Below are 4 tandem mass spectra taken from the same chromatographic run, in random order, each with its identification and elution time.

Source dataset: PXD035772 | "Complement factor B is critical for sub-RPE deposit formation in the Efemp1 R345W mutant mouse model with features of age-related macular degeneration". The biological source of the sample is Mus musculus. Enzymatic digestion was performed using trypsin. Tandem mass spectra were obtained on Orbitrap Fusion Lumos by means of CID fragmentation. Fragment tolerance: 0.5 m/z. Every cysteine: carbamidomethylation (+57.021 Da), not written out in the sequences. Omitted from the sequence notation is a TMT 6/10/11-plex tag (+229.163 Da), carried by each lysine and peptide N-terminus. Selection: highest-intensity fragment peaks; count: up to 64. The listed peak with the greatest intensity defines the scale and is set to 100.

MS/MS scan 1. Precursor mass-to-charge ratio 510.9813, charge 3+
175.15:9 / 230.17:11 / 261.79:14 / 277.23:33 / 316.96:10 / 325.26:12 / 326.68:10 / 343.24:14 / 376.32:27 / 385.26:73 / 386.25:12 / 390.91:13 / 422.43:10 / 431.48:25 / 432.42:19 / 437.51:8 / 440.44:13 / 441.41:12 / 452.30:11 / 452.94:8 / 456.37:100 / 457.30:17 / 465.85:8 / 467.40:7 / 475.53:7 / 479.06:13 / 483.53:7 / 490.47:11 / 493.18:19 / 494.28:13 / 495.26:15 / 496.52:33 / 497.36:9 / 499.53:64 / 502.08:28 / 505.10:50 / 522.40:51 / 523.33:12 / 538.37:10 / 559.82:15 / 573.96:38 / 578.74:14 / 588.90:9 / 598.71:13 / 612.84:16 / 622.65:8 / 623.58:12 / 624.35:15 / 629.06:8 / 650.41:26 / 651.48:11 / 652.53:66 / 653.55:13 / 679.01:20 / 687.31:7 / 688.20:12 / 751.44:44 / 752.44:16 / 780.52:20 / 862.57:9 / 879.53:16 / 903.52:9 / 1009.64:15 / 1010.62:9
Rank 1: LIPVQTQHPIR
Certainty: very strong, 99%
Other possibilities: none
Peak assignments:
  456.37 b2
  385.26 y3
  652.53 b4
  522.40 y4
  751.44 y6
  573.96 b8++
  277.23 b3++
  496.52 b7-H2O++
  376.32 y6++
  650.41 y5
  679.01 b10++
  780.52 b5
  457.30 b2 isotope
  752.44 y6 isotope
  879.53 y7
  1009.64 b7
  343.24 b1
  261.79 y4++
  390.91 b5++
  440.44 y7++
  653.55 b4 isotope
  386.25 y3 isotope
  523.33 y4 isotope
  651.48 y5 isotope
  538.37 y9++
  175.15 y1
  1010.62 b7 isotope
  622.65 b9++
Elution time: 95.6 minutes

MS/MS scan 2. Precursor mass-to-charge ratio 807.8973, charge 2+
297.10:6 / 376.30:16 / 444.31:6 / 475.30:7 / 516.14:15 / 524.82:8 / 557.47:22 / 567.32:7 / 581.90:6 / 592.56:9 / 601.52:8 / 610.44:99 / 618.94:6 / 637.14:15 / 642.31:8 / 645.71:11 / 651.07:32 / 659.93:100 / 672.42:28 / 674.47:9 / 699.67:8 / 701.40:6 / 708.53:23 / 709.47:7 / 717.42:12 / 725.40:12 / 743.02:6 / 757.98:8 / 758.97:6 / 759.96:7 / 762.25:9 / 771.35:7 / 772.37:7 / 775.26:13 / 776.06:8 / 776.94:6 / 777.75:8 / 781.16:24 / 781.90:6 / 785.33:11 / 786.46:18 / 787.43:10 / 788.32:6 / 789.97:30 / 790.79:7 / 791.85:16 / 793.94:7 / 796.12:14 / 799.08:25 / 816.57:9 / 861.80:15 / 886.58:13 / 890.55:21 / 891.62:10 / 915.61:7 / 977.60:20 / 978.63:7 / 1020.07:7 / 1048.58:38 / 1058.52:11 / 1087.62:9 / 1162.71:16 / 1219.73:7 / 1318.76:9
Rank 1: TIIDMSSANGVDY
Certainty: very strong, 99%
Other possibilities: none
Peak assignments:
  1048.58 b8
  672.42 b4
  799.08 prec-H2O++
  557.47 b3
  890.55 b6
  977.60 b7
  786.46 b5-NH3
  1162.71 b9
  725.40 y7
  1058.52 y10
  787.43 b5-NH3 isotope
  891.62 b6 isotope
  1318.76 b11
  567.32 y5
  1219.73 b10
  978.63 b7 isotope
  444.31 b2
  297.10 y2
Elution time: 167.7 minutes

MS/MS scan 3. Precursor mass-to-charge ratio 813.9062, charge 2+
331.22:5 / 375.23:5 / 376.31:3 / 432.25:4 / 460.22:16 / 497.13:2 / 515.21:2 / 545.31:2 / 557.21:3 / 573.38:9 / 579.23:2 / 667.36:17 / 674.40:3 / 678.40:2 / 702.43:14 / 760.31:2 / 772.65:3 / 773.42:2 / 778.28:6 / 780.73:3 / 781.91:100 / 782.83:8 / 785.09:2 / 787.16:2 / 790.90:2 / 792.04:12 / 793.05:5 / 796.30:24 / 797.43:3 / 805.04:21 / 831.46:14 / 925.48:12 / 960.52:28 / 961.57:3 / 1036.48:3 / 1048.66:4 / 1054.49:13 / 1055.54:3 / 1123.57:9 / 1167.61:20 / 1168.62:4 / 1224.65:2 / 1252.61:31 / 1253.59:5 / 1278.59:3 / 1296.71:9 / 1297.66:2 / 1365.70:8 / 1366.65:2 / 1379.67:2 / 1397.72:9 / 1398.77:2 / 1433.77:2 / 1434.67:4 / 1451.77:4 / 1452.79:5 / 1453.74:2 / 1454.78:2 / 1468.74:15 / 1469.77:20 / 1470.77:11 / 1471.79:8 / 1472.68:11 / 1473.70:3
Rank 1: TEIEEEYEISR
Certainty: very strong, 99%
Other possibilities: none
Peak assignments:
  1252.61 b8
  960.52 b6
  796.30 y6
  805.04 prec-H2O++
  1167.61 y9
  667.36 y5
  460.22 b2
  702.43 b4
  831.46 b5
  1054.49 y8
  925.48 y7
  573.38 b3
  1123.57 b7
  1296.71 y10
  1365.70 b9
  1452.79 b10
  375.23 y3
  331.22 b1
  1253.59 b8 isotope
  1434.67 b10-H2O
  432.25 a2
  1168.62 y9 isotope
  1036.48 y8-H2O
  797.43 y6 isotope
  1055.54 y8 isotope
  961.57 b6 isotope
  1278.59 y10-H2O
  674.40 a4
  1453.74 b10 isotope
  1297.66 y10 isotope
  1224.65 a8
  1366.65 b9 isotope
  545.31 a3
Elution time: 96.7 minutes

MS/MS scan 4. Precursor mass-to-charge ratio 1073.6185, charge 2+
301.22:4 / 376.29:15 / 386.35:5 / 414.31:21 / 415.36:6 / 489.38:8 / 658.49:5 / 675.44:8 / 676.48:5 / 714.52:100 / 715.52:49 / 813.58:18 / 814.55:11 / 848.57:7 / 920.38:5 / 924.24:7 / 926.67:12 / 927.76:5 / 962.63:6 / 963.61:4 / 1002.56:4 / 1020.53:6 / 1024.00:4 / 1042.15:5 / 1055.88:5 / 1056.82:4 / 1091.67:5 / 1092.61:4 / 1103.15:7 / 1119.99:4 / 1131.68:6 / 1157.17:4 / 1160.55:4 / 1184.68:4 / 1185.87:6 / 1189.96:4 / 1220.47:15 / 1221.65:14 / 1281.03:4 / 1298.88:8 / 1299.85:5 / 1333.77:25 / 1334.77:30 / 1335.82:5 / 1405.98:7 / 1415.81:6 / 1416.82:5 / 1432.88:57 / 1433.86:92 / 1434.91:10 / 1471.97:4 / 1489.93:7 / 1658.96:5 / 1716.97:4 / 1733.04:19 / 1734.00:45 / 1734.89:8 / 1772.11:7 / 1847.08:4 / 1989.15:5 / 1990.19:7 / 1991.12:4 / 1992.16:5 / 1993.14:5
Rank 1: ALPFW(+3.99)NEEIVPQIK
Certainty: strong, 90%
Other possibilities: none
Peak assignments:
  714.52 y4
  1432.88 b10
  715.52 y4 isotope
  1333.77 b9
  414.31 b2
  1733.04 y12
  813.58 y5
  376.29 y1
  1220.47 b8
  1221.65 b8 isotope
  926.67 y6
  814.55 y5 isotope
  489.38 y2
  1298.88 y9
  848.57 b5
  1415.81 b10-NH3
  962.63 b6
  415.36 b2 isotope
  386.35 a2
  1299.85 y9 isotope
  927.76 y6 isotope
  1416.82 b10-NH3 isotope
  1091.67 b7
  658.49 b4
  1184.68 y8
  301.22 b1
  963.61 b6 isotope
  1471.97 y10-NH3
Elution time: 178.4 minutes